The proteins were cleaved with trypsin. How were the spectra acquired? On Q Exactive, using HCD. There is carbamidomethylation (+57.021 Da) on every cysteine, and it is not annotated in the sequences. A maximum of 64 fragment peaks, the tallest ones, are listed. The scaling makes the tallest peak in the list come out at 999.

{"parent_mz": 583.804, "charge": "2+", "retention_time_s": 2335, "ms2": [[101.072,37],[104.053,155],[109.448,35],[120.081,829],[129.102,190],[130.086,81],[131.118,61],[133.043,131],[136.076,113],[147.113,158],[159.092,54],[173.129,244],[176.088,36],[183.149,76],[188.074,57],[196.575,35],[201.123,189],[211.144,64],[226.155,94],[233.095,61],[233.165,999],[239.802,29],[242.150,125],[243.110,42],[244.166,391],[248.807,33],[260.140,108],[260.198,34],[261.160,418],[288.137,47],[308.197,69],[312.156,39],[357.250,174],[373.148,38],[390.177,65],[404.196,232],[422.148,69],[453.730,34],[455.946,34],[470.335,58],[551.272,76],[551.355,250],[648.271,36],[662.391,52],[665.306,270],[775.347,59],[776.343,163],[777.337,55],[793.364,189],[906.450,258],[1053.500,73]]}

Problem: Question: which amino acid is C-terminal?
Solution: That is lysine (K).

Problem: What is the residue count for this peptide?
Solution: The peptide has 9 residues.

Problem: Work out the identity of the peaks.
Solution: 233.17 a2 | 120.08 imm. F | 261.16 b2 | 244.17 y2 | 665.31 y5 | 906.45 y7 | 404.20 y3 | 129.10 y1-H2O | 793.36 y6 | 776.34 y6-NH3 | 147.11 y1 | 133.04 imm. C(cam) | 242.15 int. LQ | 226.16 y2-H2O | 130.09 y1-NH3 | 551.27 y4 | 422.15 int. NFC | 390.18 int. QNF | 243.11 int. QN | 101.07 imm. Q | 453.73 y7++

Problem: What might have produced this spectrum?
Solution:
* LFLQNFCPK (99%)